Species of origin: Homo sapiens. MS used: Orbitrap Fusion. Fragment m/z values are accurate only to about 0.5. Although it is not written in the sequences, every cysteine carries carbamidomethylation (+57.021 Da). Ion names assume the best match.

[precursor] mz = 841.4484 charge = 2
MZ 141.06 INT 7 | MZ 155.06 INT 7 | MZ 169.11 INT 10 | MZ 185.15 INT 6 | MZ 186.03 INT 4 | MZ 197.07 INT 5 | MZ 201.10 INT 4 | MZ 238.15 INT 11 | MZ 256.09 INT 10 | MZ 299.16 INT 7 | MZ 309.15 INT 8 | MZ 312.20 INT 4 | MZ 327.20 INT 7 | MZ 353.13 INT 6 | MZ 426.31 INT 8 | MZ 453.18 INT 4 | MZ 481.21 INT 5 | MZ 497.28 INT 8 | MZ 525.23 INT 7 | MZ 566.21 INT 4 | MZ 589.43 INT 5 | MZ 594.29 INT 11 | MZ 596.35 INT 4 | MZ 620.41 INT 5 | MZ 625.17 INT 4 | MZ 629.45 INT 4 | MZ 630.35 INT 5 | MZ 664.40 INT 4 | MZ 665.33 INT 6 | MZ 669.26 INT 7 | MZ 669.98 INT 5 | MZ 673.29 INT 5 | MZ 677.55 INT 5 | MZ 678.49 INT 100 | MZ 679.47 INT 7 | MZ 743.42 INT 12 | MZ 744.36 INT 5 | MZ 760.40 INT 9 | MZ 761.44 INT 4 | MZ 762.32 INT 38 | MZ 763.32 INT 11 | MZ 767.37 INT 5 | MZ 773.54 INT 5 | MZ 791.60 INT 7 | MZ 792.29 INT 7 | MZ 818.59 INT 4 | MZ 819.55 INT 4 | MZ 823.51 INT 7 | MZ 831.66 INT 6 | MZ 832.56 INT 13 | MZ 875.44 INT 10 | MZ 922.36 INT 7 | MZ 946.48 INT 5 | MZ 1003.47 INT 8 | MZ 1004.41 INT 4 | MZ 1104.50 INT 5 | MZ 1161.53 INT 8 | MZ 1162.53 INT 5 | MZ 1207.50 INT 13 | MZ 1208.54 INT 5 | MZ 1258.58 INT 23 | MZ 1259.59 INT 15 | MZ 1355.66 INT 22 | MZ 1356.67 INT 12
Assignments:
| m/z | ion |
|---|---|
| 141.06 | a2 |
| 169.11 | b2 |
| 185.15 | y1 |
| 238.15 | b3-H2O |
| 256.09 | b3 |
| 299.16 | a4 |
| 309.15 | b4-H2O |
| 327.20 | b4 |
| 426.31 | y4 |
| 497.28 | y5 |
| 665.33 | y7 |
| 678.49 | y15^2 |
| 762.32 | y8 |
| 763.32 | y8+i |
| 832.56 | parent-H2O^2 |
| 875.44 | y9 |
| 946.48 | y10 |
| 1003.47 | y11 |
| 1004.41 | y11+i |
| 1104.50 | y12 |
| 1161.53 | y13 |
| 1162.53 | y13+i |
| 1258.58 | y14 |
| 1259.59 | y14+i |
| 1355.66 | y15 |
| 1356.67 | y15+i |
Peptide: APSAPPGTGALPPAAPSGR[Label:13C(6)15N(4)]
Estimated confidence: almost certain
Elemental formula: C67[13C]6H118N18[15N]4O23 | Calculated monoisotopic mass: 1680.8823 Da | Precursor error: -0.0 ppm | Share of listed intensity explained: 62% | Bond coverage: 14 of 18 | Source protein: Probable E3 ubiquitin-protein ligase IRF2BPL (IRF2BPL, Q9H1B7) | Taxon: Homo sapiens | Observed mass: 1680.882 Da | Order not shown by the fragments: A1-P2, P13-A14, P16-G18